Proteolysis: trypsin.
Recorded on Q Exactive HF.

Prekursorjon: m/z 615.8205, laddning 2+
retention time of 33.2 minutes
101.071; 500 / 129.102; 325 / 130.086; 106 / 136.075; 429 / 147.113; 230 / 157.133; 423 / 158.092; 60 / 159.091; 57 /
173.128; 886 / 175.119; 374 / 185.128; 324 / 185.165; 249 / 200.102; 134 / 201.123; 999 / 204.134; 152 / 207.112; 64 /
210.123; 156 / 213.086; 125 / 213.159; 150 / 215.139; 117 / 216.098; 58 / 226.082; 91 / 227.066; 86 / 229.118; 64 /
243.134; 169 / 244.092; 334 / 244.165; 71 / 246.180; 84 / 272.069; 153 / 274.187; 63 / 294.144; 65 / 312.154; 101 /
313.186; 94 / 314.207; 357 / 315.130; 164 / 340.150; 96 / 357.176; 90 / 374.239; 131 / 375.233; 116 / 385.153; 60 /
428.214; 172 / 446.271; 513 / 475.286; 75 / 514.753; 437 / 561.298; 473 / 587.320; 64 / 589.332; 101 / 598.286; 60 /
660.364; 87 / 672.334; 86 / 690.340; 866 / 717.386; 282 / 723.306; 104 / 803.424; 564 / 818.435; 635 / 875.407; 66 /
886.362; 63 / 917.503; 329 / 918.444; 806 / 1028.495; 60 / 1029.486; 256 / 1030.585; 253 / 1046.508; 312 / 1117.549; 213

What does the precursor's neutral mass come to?
The value is 1229.626 Da, the product of (m/z − 1.00728) and 2.

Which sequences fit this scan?
LAQDIEDATVR
Estimated confidence: confident

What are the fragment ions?
175.119: y1+, 274.187: y2+, 375.233: y3+, 446.271: y4+, 561.298: y5+, 690.340: y6+, 803.424: y7+, 918.444: y8+, 1046.508: y9+, 1117.549: y10+, 185.128: b2+, 313.186: b3+, 428.214: b4+, 158.092: y1-NH3+, 672.334: y6-H2O+, 1028.495: y9-H2O+, 1029.486: y9-NH3+, 514.753: y9-H2O++, 157.133: a2+, 173.128: internal TV-CO, 200.102: internal AQ, 201.123: internal TV, 215.139: internal IE-CO, 216.098: internal QD-CO, 229.118: internal DI, 243.134: internal IE, 244.092: internal QD, 315.130: internal AQD, 357.176: internal QDI, 101.071: imm. Q